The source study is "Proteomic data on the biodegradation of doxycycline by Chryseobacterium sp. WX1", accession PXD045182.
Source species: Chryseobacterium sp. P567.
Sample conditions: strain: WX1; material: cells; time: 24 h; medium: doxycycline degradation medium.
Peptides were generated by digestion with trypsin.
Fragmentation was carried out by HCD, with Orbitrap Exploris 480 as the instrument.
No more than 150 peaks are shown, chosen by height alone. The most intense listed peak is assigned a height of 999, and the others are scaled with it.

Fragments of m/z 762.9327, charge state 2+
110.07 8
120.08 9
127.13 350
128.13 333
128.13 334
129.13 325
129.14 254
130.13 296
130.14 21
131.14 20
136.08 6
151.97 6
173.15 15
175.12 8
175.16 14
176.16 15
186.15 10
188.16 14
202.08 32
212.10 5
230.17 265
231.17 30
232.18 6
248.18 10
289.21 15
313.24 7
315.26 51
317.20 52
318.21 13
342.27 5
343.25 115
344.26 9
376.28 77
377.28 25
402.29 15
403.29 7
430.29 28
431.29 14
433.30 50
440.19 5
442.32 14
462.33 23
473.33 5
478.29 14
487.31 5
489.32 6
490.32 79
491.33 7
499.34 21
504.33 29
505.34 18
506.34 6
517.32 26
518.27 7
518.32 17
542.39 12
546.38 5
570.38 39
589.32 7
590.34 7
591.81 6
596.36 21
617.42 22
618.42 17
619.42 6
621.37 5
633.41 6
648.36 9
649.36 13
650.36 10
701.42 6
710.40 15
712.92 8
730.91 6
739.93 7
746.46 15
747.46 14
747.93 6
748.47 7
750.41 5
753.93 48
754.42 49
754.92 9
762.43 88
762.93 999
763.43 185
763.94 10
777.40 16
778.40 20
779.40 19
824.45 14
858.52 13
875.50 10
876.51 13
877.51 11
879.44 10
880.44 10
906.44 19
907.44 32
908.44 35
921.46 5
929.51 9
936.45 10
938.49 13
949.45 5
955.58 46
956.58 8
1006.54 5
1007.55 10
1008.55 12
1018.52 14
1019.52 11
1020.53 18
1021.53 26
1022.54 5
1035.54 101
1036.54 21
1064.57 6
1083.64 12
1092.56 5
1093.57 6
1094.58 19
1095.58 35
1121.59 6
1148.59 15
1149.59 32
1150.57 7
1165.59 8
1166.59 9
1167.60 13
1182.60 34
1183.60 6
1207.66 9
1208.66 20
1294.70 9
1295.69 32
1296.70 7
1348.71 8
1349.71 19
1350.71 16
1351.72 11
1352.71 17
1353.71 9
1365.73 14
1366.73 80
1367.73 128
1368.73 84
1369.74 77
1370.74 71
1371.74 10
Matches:
  [TMT6plex]-IFPNNNYGK[TMT6plex] (confidence 50%)
  [TMT6plex]-LFPNNNYGK[TMT6plex] (confidence 50%)
Leucine and isoleucine cannot be told apart here.
Precursor neutral mass: 1523.851 Da
Peak identities, assuming the first:
mz,ion
762.93,prec++
127.13,reporter
128.13,reporter
128.13,reporter
129.13,reporter
130.13,reporter
230.17,cleaved tag
129.14,reporter
763.43,prec++ isotope
343.25,b1
1035.54,y7
490.32,b2
376.28,y1
315.26,a1
433.30,y2
754.42,prec-NH3++
753.93,prec-H2O++
1182.60,y8
1149.59,b8
231.17,cleaved tag isotope
377.28,y1 isotope
462.33,a2
1036.54,y7 isotope
596.36,y3
130.14,reporter
131.14,reporter
710.40,y4
1018.52,y7-NH3
824.45,y5
938.49,y6
1019.52,y7-NH3 isotope
763.94,prec++ 2nd isotope
929.51,b6
754.92,prec-NH3++ isotope
120.08,immonium F
344.26,b1 isotope
518.27,y7++
491.33,b2 isotope
1183.60,y8 isotope
1121.59,a8
591.81,y8++
701.42,b4
1093.57,b7 isotope
232.18,cleaved tag 2nd isotope
1064.57,a7
136.08,immonium Y
921.46,y6-NH3
1092.56,b7
440.19,internal PNNN